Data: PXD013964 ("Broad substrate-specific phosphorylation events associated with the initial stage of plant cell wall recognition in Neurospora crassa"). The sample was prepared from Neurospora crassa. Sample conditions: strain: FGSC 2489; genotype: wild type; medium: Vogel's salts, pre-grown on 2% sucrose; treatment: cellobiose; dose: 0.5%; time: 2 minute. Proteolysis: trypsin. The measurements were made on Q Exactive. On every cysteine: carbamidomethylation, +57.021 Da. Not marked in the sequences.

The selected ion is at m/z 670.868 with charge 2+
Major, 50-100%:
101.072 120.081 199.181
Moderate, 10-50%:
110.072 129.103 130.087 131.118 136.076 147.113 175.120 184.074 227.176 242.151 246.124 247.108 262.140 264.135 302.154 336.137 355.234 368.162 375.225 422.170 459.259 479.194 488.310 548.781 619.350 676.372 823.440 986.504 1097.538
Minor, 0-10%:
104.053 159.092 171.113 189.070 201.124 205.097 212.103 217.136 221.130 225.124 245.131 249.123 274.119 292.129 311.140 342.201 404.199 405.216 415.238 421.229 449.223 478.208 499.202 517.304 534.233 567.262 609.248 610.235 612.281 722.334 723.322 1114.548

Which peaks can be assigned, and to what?
147.113 -> y1+ | 262.140 -> y2+ | 375.225 -> y3+ | 488.310 -> y4+ | 619.350 -> y5+ | 676.372 -> y6+ | 823.440 -> y7+ | 986.504 -> y8+ | 227.176 -> b2+ | 355.234 -> b3+ | 129.103 -> y1-H2O+ | 130.087 -> y1-NH3+ | 1097.538 -> y9-NH3+ | 548.781 -> y9-H2O++ | 199.181 -> a2+ | 189.070 -> internal GM | 205.097 -> internal FG | 217.136 -> internal ML-CO | 242.151 -> internal LQ | 245.131 -> internal ML | 264.135 -> internal QY-CO | 292.129 -> internal QY | 302.154 -> internal GML | 311.140 -> internal YF | 336.137 -> internal FGM | 342.201 -> internal LLD | 368.162 -> internal YFG | 405.216 -> internal LQY | 415.238 -> internal GMLL | 449.223 -> internal FGML | 499.202 -> internal YFGM | 101.072 -> Imm-Q | 104.053 -> Imm-M | 120.081 -> Imm-F | 136.076 -> Imm-Y

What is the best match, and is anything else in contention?
ILQYFGMLLDK (0.99)